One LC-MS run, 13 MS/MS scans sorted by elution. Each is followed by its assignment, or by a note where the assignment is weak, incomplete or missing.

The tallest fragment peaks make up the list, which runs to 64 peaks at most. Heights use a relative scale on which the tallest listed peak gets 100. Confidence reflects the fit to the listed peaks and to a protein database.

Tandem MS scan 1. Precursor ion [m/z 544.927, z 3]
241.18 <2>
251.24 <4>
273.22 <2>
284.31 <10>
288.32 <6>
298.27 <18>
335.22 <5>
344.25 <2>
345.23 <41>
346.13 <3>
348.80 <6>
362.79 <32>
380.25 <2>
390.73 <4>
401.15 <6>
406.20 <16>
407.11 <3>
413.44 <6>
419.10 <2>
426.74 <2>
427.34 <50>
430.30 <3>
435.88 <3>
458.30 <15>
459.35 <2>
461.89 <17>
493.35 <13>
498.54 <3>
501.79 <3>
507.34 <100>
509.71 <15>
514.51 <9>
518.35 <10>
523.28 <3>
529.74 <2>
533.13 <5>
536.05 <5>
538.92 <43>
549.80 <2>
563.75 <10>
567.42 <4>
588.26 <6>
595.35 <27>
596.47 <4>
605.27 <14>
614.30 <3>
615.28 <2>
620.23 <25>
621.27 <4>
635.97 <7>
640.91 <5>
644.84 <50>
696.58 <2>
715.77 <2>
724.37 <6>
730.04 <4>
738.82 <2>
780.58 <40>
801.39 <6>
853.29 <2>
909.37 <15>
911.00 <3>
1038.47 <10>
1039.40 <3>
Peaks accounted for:
ion	m/z
y(2)	335.22
y(3)	406.20
y(5)	620.23
y(6)²⁺	390.73
y(7)	909.37
y(8)	1038.47
y(9)²⁺	588.26
y(10)²⁺	644.84
b(1)	345.23
b(2)	458.30
b(3)	595.35
b(3)²⁺	298.27
b(4)	724.37
b(4)²⁺	362.79
b(5)²⁺	427.34
b(7)²⁺	563.75
b(8)²⁺	614.30
b(10)²⁺	730.04
b(8)-H2O²⁺	605.27
a(3)	567.42
y(4) or b(6)²⁺	507.34
p-H2O³⁺	538.92
y(3) isotope	407.11
b(2) isotope	459.35
b(3) isotope	596.47
y(5) isotope	621.27
y(8) isotope	1039.40
Top hit: [TMT6plex]-DIHEQ[Deamidated]C[Carbamidomethyl]LTAC[Carbamidomethyl]R
P(correct): 0.99
Next best: n/a

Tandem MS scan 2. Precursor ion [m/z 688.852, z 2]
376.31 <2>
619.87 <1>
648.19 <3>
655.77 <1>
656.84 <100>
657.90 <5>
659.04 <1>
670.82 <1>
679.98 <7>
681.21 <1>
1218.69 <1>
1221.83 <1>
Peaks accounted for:
ion	m/z
y(1)	376.31
p-H2O²⁺	679.98
Top hit: [TMT6plex]-YNSMM[Oxidation]EK[TMT6plex]
P(correct): 0.25
Next best: [TMT6plex]-YNSM[Oxidation]MEK[TMT6plex], 0.20
Same sequence; the site is what is uncertain.

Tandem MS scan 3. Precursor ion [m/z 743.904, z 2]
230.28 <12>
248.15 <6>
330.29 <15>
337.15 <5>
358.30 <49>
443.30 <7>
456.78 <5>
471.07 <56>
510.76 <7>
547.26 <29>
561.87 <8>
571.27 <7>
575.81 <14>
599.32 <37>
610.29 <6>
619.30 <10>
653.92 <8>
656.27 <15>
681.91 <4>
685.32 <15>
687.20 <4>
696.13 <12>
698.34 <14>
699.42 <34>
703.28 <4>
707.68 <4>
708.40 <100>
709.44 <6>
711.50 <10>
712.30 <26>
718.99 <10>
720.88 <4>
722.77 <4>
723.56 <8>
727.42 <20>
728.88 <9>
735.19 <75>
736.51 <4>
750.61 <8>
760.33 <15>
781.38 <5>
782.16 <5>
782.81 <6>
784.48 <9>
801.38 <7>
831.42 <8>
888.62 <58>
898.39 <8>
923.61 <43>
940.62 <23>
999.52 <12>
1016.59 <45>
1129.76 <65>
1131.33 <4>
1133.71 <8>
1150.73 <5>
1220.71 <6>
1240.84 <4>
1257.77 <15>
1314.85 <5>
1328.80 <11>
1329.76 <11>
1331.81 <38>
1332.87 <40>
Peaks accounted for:
ion	m/z
y(3)	337.15
y(5)	547.26
y(6)	703.28
y(7)	760.33
y(8)	831.42
y(9)	888.62
y(10)	1016.59
y(11)	1129.76
b(1)	358.30
b(3)	599.32
b(4)	656.27
b(5)	727.42
b(6)	784.48
b(7)	940.62
b(9)	1150.73
b(9)²⁺	575.81
b(10)²⁺	619.30
y(6)-H2O	685.32
y(10)-NH3	999.52
b(7)-NH3	923.61
b(9)-NH3	1133.71
b(10)-NH3	1220.71
a(1)	330.29
a(2)	443.30
a(3)	571.27
b(7)²⁺ or b(2)	471.07
b(11)²⁺ or a(5)	699.42
p-H2O²⁺	735.19
Top hit: [TMT6plex]-QLQGAGRPLSC[Carbamidomethyl]A
P(correct): 0.99
Next best: n/a

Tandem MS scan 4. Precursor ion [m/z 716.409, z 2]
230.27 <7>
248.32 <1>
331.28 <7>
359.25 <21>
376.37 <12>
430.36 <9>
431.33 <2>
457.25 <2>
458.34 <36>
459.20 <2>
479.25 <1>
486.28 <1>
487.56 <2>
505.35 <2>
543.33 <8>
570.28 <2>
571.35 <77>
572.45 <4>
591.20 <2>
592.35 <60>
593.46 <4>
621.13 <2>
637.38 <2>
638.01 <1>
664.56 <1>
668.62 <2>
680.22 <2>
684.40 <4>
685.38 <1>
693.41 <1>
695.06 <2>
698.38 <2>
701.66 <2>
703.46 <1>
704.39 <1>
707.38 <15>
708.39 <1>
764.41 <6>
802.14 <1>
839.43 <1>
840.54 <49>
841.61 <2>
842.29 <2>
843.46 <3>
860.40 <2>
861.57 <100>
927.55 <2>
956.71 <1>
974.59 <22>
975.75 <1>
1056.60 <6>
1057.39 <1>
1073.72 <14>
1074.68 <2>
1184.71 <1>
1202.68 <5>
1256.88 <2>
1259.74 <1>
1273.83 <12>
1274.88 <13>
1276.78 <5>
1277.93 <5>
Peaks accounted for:
ion	m/z
y(1)	376.37
y(3)	592.35
y(5)	764.41
y(6)	861.57
y(7)	974.59
y(8)	1073.72
b(1)	359.25
b(2)	458.34
b(3)	571.35
b(4)	668.62
b(6)	840.54
b(7)	927.55
y(6)-H2O	843.46
a(1)	331.28
a(2)	430.36
a(3)	543.33
b(2) isotope	459.20
b(3) isotope	572.45
y(3) isotope	593.46
b(6) isotope	841.61
y(7) isotope	975.75
y(8) isotope	1074.68
Top hit: [TMT6plex]-Q[Deamidated]VLPGDSEK[TMT6plex]
P(correct): 0.99
Next best: n/a

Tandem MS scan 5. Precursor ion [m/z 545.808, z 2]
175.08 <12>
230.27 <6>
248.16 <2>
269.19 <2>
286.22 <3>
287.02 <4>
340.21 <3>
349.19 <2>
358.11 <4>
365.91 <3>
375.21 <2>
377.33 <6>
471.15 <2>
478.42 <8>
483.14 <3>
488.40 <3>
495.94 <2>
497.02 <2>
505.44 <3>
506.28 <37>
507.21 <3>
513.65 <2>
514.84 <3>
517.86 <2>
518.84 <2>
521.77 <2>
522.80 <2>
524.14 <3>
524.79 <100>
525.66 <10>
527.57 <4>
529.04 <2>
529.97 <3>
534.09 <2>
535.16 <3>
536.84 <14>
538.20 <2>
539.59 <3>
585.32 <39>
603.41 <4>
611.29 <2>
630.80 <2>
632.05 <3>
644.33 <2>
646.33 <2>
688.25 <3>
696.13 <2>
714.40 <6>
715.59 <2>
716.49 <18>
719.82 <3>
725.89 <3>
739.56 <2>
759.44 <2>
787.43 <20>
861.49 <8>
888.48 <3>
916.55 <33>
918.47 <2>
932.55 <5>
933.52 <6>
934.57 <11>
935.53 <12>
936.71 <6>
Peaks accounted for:
ion	m/z
y(1)	175.08
y(3)	375.21
y(5)	585.32
y(6)	714.40
b(1)	377.33
b(2)	506.28
b(3)	603.41
b(4)	716.49
b(5)	787.43
b(6)	916.55
y(2)-H2O	286.22
a(2)	478.42
p-H2O²⁺	536.84
b(2) isotope	507.21
y(6) isotope	715.59
Top hit: [TMT6plex]-FQ[Deamidated]PLAER
P(correct): 0.99
Next best: n/a

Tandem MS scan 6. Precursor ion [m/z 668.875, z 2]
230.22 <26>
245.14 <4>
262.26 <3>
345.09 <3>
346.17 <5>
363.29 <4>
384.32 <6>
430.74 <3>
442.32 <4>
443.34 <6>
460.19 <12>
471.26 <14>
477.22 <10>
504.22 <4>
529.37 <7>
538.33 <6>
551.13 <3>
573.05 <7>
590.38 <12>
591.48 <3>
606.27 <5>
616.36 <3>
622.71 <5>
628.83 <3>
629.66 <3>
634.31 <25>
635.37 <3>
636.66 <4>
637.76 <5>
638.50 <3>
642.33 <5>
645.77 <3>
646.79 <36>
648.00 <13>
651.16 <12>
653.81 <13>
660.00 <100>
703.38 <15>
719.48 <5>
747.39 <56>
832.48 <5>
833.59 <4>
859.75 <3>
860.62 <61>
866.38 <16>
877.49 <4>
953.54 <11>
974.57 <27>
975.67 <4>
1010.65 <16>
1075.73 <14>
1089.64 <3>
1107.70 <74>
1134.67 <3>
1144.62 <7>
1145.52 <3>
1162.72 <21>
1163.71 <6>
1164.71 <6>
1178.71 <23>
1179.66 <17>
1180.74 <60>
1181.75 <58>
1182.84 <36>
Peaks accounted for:
ion	m/z
y(2)	262.26
y(3)	363.29
y(4)	477.22
y(5)	590.38
y(6)	703.38
y(7)	866.38
y(8)	953.54
y(9)	1010.65
b(2)	384.32
b(3)	471.26
b(4)	634.31
b(5)	747.39
b(6)	860.62
b(7)	974.57
b(8)	1075.73
b(9)	1162.72
y(2)-NH3	245.14
y(3)-NH3	346.17
y(4)-NH3	460.19
b(4)-H2O	616.36
b(9)-H2O	1144.62
a(3)	443.34
a(4)	606.27
a(5)	719.48
a(9)	1134.67
p-H2O²⁺	660.00
y(5) isotope	591.48
b(4) isotope	635.37
b(7) isotope	975.67
b(9) isotope	1163.71
Top hit: [TMT6plex]-PGSYLINTSR
P(correct): 0.99
Next best: n/a

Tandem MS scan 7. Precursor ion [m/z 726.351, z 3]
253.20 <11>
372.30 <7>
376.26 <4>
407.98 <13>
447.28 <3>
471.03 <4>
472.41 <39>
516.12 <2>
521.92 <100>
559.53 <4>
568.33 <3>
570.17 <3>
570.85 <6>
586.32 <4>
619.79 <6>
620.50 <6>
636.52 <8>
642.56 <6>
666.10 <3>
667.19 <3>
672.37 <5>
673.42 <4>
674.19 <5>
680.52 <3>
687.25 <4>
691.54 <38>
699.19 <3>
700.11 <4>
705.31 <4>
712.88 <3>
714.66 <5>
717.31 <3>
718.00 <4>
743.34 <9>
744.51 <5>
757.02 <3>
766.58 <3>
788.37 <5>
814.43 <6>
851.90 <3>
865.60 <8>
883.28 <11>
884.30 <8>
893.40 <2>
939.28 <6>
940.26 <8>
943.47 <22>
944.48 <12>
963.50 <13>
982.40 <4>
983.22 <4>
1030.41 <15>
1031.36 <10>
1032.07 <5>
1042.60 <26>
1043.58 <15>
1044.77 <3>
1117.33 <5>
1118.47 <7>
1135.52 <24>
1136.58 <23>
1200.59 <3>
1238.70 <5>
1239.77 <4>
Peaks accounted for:
ion	m/z
y(2)	253.20
y(8)	939.28
y(10)	1135.52
b(2)	472.41
b(4)	672.37
b(5)	743.34
b(6)	814.43
b(6)²⁺	407.98
b(7)	943.47
b(8)	1042.60
b(8)²⁺	521.92
b(10)	1238.70
b(5) isotope	744.51
b(7) isotope	944.48
b(8) isotope	1043.58
b(10) isotope	1239.77
Top hit: [TMT6plex]-Q[Deamidated]IAEAAEVPVPEDESEFS
P(correct): 0.85
Next best: n/a

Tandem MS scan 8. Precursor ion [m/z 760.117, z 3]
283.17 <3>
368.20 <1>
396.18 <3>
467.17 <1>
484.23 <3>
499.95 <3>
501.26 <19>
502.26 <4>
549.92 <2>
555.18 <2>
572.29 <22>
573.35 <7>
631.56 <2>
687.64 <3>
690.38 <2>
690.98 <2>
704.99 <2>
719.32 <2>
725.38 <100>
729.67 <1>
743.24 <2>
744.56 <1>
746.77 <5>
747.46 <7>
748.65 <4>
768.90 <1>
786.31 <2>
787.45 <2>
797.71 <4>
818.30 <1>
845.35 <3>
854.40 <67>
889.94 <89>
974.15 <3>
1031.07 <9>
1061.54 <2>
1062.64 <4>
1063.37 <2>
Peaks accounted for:
ion	m/z
y(5)	501.26
y(6)	572.29
y(8)	786.31
b(12)²⁺	747.46
b(13)²⁺	797.71
b(14)²⁺	854.40
b(15)²⁺	889.94
b(18)²⁺	1031.07
y(5)-NH3	484.23
y(5) isotope	502.26
y(6) isotope	573.35
Top hit: [TMT6plex]-VETGILRPGQVITIAPANLS
P(correct): 0.90
Next best: n/a

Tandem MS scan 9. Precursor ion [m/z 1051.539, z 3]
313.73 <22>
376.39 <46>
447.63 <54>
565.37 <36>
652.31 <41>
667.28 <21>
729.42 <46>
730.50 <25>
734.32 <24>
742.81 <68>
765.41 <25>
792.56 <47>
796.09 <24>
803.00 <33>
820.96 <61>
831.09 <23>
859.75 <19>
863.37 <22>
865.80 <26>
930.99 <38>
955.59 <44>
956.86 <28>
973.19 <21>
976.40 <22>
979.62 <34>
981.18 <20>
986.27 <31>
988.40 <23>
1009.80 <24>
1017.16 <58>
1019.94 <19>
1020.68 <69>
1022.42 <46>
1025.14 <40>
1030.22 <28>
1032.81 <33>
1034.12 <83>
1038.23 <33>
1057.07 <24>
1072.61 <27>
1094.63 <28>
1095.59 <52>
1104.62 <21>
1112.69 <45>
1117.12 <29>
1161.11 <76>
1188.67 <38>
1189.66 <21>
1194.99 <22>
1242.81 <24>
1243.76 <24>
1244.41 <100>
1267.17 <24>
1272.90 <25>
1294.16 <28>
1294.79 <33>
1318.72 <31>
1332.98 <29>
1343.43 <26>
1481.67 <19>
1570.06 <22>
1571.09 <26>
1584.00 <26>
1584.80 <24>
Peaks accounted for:
ion	m/z
y(4)	565.37
y(5)	652.31
y(6)	765.41
y(8)	979.62
y(9)	1094.63
b(5)	729.42
b(9)	1188.67
b(13)	1584.00
b(13)²⁺	792.56
b(14)²⁺	820.96
b(23)²⁺	1294.16
b(18)-H2O²⁺	1020.68
b(5) isotope	730.50
b(9) isotope	1189.66
b(13) isotope	1584.80
Top hit: [TMT6plex]-GDITITPFNPQAVGC[Carbamidomethyl]ASVDLTLSNEFR with an M+1 precursor
P(correct): 0.90
Next best: n/a

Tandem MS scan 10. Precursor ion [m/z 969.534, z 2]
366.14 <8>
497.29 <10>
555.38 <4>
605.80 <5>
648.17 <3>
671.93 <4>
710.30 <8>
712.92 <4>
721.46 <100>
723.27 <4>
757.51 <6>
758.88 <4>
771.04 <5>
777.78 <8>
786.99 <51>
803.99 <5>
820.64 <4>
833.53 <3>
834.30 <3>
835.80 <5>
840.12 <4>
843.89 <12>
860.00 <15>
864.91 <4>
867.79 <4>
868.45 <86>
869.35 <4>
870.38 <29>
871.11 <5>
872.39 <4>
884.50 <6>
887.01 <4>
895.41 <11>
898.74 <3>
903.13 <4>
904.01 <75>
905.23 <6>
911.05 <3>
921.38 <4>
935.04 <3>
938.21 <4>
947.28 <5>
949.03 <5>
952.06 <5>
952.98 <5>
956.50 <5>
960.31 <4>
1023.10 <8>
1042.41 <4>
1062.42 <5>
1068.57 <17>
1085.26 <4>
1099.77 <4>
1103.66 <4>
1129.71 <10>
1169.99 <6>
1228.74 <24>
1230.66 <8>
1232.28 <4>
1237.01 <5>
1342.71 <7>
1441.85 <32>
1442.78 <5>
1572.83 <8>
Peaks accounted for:
ion	m/z
y(3)	366.14
y(4)	497.29
y(6)	710.30
y(10)	1068.57
b(5)	757.51
b(6)	870.38
b(9)	1129.71
b(10)	1228.74
b(11)	1342.71
b(12)	1441.85
b(13)	1572.83
b(12) isotope	1442.78
Top hit: [TMT6plex]-VVNTNITGTVNVMYAL
P(correct): 0.90
Next best: n/a

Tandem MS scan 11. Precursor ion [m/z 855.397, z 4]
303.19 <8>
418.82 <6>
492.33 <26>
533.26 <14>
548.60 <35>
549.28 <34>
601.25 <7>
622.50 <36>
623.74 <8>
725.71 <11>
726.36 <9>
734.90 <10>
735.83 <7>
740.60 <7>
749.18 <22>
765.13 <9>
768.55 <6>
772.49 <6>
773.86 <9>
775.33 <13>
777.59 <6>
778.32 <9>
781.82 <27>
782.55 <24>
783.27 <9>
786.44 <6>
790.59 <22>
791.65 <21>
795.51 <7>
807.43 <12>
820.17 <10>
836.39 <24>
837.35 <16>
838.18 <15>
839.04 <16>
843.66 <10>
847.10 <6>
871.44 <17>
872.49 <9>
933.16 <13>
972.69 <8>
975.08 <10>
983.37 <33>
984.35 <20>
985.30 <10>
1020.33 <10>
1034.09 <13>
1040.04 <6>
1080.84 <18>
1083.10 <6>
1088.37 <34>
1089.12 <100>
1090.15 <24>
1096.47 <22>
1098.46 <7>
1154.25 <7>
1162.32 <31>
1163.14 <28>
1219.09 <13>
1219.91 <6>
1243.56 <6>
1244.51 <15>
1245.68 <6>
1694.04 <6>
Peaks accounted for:
ion	m/z
y(2)	303.19
y(4)	533.26
y(6)	790.59
y(8)	1020.33
y(17)²⁺	933.16
y(19)²⁺	1040.04
y(20)²⁺	1088.37
y(21)²⁺	1162.32
b(5)	765.13
b(6)	836.39
b(6)²⁺	418.82
b(7)²⁺	492.33
b(8)	1096.47
b(9)	1243.56
b(9)²⁺	622.50
y(6)-H2O	772.49
b(18)-H2O²⁺	1034.09
b(19)-H2O²⁺	1098.46
b(7) or y(18)²⁺	983.37
b(6) isotope	837.35
Top hit: [TMT6plex]-AMSDMAFIFPITPASAM[Oxidation]GENADDWATEQR
P(correct): 0.90
Next best: n/a

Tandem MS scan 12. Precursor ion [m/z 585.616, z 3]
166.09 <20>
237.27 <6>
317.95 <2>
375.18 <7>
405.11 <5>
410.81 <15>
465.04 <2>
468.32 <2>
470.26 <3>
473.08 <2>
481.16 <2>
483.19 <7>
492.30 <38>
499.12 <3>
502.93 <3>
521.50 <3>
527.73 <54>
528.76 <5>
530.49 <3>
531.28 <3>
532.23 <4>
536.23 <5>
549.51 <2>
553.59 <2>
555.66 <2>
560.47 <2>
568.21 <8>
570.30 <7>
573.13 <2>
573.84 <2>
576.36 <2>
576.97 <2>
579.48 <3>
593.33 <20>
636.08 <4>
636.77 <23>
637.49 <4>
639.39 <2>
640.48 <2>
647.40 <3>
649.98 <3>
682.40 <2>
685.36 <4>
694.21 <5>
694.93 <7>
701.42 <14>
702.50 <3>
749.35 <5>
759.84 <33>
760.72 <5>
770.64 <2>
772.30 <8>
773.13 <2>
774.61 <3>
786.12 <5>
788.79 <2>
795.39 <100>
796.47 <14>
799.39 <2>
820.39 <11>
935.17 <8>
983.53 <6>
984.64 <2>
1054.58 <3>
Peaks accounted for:
ion	m/z
y(1)	166.09
y(4)	483.19
y(5)	570.30
y(6)	701.42
y(7)	772.30
b(5)	749.35
b(6)	820.39
b(6)²⁺	410.81
b(7)	983.53
b(7)²⁺	492.30
b(8)	1054.58
b(8)²⁺	527.73
b(9)²⁺	593.33
b(10)²⁺	636.77
b(12)²⁺	759.84
b(13)²⁺	795.39
y(6) isotope	702.50
y(7) isotope	773.13
b(7) isotope	984.64
Top hit: [TMT6plex]-AATYIAYAMSDMAF
P(correct): 0.90
Next best: n/a

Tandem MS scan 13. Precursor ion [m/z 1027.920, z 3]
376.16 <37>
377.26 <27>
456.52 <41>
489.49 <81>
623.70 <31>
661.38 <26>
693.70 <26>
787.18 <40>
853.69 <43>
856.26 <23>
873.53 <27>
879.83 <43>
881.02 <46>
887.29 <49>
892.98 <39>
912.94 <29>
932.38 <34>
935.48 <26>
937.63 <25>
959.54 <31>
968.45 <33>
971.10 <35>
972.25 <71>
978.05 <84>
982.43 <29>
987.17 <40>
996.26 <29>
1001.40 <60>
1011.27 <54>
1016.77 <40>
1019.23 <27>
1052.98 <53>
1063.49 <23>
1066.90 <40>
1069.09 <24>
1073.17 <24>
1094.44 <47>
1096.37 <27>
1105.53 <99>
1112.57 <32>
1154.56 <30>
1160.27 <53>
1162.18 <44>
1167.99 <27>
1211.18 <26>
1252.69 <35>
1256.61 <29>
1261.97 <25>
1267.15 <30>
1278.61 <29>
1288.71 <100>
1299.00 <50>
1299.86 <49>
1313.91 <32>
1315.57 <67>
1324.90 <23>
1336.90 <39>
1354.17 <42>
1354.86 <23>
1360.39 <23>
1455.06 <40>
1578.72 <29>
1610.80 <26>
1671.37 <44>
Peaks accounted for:
ion	m/z
y(1)	376.16
y(2)	489.49
y(4)	661.38
y(6)	873.53
y(10)	1324.90
y(14)²⁺	892.98
b(13)²⁺	879.83
b(17)²⁺	1105.53
b(19)²⁺	1211.18
b(20)²⁺	1261.97
b(22)²⁺	1354.17
b(17)-H2O²⁺	1096.37
Top hit: [TMT6plex]-HAFEIINLMTDQN[Deamidated]PIQILVTAIK[TMT6plex]
P(correct): 0.25
Next best: [TMT6plex]-HAFEIIN[Deamidated]LMTDQNPIQILVTAIK[TMT6plex], 0.20; [TMT6plex]-HAFEIINLMTDQ[Deamidated]NPIQILVTAIK[TMT6plex], 0.15
Same sequence; the site is what is uncertain.

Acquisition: The sample analysed here came from Paratrimastix pyriformis. The study maps the subcellular proteome of the free-living anaerobic flagellate Paratrimastix pyriformis, which has reduced mitochondria, using LOPIT. Differential centrifugation fractions were TMT-labelled, pooled into one multiplex and split into high-pH reversed-phase fractions, to assign proteins to organelles including those of one-carbon folate metabolism. Enzyme: trypsin. The instrument was Orbitrap Fusion, and the fragmentation method was CID. The fragment scans are low resolution (about ±0.5 m/z).